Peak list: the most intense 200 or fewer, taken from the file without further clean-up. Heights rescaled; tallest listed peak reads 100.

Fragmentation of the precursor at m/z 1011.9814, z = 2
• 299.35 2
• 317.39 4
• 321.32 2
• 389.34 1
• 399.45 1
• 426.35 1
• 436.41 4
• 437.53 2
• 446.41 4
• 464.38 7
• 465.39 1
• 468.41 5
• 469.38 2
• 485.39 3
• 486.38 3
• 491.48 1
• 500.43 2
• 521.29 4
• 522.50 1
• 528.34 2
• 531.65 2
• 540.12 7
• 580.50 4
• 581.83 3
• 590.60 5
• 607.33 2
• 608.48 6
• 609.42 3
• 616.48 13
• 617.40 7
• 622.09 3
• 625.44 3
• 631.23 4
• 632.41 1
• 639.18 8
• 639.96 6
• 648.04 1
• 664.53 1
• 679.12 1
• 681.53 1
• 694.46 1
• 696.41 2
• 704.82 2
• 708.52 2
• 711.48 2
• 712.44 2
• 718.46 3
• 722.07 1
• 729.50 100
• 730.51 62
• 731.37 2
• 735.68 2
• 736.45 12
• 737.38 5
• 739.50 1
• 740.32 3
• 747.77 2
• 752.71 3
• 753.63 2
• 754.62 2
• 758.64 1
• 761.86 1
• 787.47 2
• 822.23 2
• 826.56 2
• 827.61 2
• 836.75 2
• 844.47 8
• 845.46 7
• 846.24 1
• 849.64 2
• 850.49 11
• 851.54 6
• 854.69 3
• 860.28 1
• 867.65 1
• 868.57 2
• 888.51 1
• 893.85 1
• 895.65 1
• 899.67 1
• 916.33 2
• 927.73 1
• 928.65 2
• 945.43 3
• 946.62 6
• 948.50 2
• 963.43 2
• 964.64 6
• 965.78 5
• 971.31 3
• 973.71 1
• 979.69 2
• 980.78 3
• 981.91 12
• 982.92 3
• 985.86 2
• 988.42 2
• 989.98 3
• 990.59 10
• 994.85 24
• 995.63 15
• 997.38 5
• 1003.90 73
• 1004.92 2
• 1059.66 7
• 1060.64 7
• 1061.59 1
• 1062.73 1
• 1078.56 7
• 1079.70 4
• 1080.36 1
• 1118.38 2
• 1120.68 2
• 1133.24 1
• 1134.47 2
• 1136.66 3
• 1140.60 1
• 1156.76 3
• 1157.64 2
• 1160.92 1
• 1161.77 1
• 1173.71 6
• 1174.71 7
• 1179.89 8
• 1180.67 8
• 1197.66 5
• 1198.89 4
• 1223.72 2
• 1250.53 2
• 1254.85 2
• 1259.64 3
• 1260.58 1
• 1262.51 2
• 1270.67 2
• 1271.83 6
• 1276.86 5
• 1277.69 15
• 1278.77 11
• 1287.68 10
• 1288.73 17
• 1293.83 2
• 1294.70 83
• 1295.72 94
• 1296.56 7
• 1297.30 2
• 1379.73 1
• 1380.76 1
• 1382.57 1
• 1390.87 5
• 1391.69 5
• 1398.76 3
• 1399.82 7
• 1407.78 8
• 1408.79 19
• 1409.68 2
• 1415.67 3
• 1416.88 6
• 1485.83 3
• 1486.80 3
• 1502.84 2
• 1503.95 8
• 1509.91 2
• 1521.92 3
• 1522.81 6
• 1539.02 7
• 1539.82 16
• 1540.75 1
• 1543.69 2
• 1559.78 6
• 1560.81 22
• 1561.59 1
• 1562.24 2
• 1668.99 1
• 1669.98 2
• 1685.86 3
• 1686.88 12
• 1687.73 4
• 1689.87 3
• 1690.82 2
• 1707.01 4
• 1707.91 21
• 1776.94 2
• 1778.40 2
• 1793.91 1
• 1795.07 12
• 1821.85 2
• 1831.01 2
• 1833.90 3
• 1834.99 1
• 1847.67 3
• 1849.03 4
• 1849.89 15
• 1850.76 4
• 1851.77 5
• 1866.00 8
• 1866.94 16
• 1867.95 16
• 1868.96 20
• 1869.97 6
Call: (+229.16)-SFGSQNNNTDIMFYR
Assignment confidence: 99%
Calculated mass: 2021.9468 Da
Mass error: +0.7 ppm
Matched intensity: 43%
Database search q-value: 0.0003
Source protein: Ryanodine receptor 2 (Ryr2, E9Q401)
Position in protein: 1289-1303
Taxon: Mus musculus
Measured neutral mass: 2021.948 Da
Order taken from the database: none
Ions assigned: y3 485.39, y4 616.48, y5 729.50, y6 844.47, y8 1059.66, y9 1173.71, y10 1287.68, y11 1415.67, y12 1502.84, y13 1559.78, b1 317.39, b2 464.38, b3 521.29, b4 608.48, b5 736.45, b6 850.49, b7 964.64, b8 1078.56, b10 1294.70, b11 1407.78, b13 1685.86, b14 1849.03, y2-NH3 321.32, y3-NH3 468.41, y6-H2O 826.56, y11-NH3 1398.76, y12-NH3 1485.83, y14-NH3 1689.87, b2-H2O 446.41, b5-H2O 718.46, b7-H2O 946.62, b8-H2O 1060.64, b10-NH3 1277.69, b14-H2O 1831.01, a2 436.41, a4 580.50, parent-NH3^2 1003.90, b2+i 465.39, y5+i 730.51, b5+i 737.38, b6+i 851.54, b8+i 1079.70, b10-NH3+i 1278.77, y12-NH3+i 1486.80, y14-NH3+i 1690.82

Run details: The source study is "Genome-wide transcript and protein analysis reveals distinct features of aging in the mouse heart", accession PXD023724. Taxonomy: Mus musculus. Experimental condition: strain: Diversity Outbred; material: heart; mixed in run: 10 mice of ages 6, 12 and 18 months, both sexes. Enzyme: trypsin. Instrument = Orbitrap Fusion; fragmentation = CID. Fragments were measured at unit resolution, so match them within 0.5 m/z.